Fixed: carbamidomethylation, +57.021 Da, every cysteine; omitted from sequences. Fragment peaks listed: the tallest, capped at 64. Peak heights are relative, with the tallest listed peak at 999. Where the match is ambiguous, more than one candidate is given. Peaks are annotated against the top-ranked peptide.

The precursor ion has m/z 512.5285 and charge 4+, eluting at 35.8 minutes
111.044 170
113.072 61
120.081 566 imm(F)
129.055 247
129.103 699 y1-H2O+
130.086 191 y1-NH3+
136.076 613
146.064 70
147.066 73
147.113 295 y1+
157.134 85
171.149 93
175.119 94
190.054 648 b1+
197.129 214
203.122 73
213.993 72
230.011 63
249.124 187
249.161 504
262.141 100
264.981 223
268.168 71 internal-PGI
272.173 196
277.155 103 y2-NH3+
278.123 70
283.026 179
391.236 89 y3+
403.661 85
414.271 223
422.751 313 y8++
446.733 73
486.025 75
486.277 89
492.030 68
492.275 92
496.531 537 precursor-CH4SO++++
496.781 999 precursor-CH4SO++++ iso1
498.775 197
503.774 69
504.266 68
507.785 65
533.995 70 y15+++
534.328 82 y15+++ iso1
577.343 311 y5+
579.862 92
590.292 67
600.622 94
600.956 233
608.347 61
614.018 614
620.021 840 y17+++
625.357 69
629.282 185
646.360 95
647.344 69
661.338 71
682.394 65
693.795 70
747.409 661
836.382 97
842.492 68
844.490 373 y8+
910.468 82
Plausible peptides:
1. (ac)-M(ox)EEEGKKGKKPGIVSPFK - 0.90
Calculated monoisotopic mass: 2046.0820 Da; Precursor error: +1.4 ppm; Matched intensity: 46%; Protein: Cerebral cavernous malformations 2 protein (CCM2, Q9BSQ5); Observed mass: 2046.085 Da

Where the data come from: Material from Homo sapiens was analysed. Enzymatic digestion was performed using trypsin. Fragmentation type: HCD.